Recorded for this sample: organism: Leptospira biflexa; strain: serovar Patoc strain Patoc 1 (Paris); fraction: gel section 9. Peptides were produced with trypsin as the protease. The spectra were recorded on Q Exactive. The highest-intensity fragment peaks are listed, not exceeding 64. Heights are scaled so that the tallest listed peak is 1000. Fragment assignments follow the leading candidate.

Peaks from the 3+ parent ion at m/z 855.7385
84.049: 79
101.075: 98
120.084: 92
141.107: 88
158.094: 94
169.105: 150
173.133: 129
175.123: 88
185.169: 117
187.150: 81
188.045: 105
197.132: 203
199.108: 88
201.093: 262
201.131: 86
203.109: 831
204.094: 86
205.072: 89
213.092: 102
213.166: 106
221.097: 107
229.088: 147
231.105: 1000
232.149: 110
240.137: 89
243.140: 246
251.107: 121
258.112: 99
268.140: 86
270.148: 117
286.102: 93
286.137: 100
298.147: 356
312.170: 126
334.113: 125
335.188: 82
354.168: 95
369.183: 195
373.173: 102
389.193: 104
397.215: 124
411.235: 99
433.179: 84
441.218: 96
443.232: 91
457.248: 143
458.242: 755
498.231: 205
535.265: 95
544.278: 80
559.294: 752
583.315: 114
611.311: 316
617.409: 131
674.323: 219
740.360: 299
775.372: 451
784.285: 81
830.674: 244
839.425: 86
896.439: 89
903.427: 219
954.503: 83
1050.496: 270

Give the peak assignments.
- b(2), 231.105
- a(2), 203.109
- y(4), 458.242
- y(5), 559.294
- y(7), 775.372
- int(PAE), 298.147
- int(PAEAEL), 611.311
- y(9), 1050.496
- int(AE), 201.093
- int(EL), 243.140
- y(6), 674.323
- y(8), 903.427
- int(PAEAE), 498.231
- int(PAEA), 369.183
- int(GM[Oxidation]E), 334.113
- y(2), 232.149
- b(2)-H2O, 213.092
- int(ELPA), 411.235
- Imm-Q, 101.075
- y(4)-NH3, 441.218
- y(1)-NH3, 158.094
- Imm-F, 120.084
- y(8)-H2O²⁺, 443.232
- int(GM[Oxidation]), 205.072
- y(1), 175.123
- int(TP), 199.108
- int(EVGM[Oxidation]), 433.179
- b(9), 954.503
- Imm-E-H2O, 84.049

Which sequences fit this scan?
TELPAEAELEVGM[Oxidation]EFQTDTPEGR
Probability correct: 99%

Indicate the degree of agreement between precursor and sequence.
Calculated m/z 855.7269 implies an error of +13.6 ppm.

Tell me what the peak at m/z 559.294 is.
Identity of m/z 559.294: y(5) - the last 5 residues (TPEGR), charge 1+.

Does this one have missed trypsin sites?
No, none.

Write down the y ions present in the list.
y1, y2, y4, y5, y6, y7, y8 and y9.